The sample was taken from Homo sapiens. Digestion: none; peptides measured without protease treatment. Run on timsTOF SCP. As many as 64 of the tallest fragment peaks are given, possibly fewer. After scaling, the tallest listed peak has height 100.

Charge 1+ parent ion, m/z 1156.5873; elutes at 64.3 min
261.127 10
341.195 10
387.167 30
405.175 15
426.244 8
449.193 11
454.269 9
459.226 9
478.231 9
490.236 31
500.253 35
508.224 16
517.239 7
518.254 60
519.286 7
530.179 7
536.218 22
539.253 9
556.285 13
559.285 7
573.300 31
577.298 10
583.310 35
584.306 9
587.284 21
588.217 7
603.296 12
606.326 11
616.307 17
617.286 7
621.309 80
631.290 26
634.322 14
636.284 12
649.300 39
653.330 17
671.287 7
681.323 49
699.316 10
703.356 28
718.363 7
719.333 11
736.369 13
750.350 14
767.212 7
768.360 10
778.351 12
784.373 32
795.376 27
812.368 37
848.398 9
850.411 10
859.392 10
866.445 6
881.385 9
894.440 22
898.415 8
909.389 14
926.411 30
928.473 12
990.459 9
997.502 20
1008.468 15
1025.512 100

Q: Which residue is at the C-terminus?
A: Leucine or isoleucine (L/I)

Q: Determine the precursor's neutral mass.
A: M = (m/z − 1.00728) × 1 = 1155.580 Da.

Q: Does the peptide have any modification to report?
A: Nope.

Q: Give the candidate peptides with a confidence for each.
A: MPYGSLYNVL
Reliability: 99%

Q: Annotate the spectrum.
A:
- internal PYGS, 405.175
- b4, 449.193
- internal SLYN, 478.231
- a5, 508.224
- b5, 536.218
- a6, 621.309
- b6-H2O, 631.290
- b6, 649.300
- internal PYGSLY, 681.323
- a7, 784.373
- b7, 812.368
- a8, 898.415
- b8-NH3, 909.389
- b8, 926.411
- y8, 928.473
- b9-NH3, 1008.468
- b9, 1025.512

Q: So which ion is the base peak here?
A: The peak at m/z 1025.512 is assigned to b9, which represents the first 9 residues (MPYGSLYNV), charge 1+.

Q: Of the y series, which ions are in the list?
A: y8.